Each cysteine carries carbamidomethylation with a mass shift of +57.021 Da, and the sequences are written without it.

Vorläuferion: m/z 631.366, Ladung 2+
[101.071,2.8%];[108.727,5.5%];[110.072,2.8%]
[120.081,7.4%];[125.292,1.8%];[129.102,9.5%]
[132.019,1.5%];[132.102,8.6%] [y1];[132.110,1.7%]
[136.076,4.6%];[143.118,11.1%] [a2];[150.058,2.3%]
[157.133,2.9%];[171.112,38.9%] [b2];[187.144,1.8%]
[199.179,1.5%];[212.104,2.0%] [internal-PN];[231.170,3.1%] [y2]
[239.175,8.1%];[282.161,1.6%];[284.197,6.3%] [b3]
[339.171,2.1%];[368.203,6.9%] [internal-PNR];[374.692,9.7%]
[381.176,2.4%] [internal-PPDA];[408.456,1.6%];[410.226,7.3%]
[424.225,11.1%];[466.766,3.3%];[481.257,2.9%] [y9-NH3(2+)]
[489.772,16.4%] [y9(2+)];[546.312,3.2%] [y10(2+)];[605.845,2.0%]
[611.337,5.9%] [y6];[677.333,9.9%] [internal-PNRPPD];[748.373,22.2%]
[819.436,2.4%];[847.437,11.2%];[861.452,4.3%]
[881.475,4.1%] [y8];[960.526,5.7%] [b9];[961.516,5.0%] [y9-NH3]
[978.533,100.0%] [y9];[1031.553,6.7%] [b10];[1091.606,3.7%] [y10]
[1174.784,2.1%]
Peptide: VAIPNRPPDAVL
Match confidence: confident
Modifications: none
Molecular formula: C57H96N16O16
Share of listed intensity explained: 64%
Backbone bonds with an ion: 7 of 11
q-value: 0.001
Source protein: Peroxisomal multifunctional enzyme type 2 (HSD17B4, P51659)
Residues: 482-493

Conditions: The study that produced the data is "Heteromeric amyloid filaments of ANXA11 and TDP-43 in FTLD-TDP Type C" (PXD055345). The sample originates from Homo sapiens. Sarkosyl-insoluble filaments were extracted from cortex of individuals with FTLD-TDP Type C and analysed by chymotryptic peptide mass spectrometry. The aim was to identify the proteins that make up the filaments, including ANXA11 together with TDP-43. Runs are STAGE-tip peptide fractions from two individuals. Recorded for this sample: material: prefrontal cortex, sarkosyl-insoluble filament extract; clinical group: FTLD-TDP type C; extract: sarkosyl-insoluble, chymotrypsin digest; fraction: 5. The sample was digested using chymotrypsin. Setup: Q Exactive Plus, HCD.